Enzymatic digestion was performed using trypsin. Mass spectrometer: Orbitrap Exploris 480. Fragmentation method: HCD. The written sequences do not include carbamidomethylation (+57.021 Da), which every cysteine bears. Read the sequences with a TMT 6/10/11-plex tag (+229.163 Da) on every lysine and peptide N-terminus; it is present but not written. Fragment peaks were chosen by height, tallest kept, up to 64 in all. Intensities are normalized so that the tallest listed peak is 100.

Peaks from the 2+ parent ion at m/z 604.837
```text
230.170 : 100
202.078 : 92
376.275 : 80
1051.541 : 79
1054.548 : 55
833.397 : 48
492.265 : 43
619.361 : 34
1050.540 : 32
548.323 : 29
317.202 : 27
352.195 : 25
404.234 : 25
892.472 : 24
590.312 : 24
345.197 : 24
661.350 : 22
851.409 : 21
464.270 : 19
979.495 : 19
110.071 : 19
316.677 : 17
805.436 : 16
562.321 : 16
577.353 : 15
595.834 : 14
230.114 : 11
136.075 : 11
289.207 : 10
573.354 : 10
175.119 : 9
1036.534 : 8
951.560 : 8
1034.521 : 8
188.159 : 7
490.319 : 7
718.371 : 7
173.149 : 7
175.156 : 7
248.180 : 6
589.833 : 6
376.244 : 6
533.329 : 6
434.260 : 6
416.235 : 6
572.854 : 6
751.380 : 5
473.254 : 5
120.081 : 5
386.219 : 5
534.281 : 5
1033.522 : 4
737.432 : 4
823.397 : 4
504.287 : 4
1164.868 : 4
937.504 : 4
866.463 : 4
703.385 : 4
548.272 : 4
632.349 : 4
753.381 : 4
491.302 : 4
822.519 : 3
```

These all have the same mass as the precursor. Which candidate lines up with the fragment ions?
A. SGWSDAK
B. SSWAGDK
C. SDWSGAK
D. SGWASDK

B

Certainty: very strong
Assignments: 230.170 tag ion, 376.275 y1, 833.397 b6, 619.361 y4, 548.323 y3, 317.202 b1, 404.234 b2, 892.472 y6, 590.312 b3, 661.350 b4, 805.436 y5, 562.321 a3, 595.834 parent-H2O++, 289.207 a1, 718.371 b5, 386.219 b2-H2O, 491.302 y2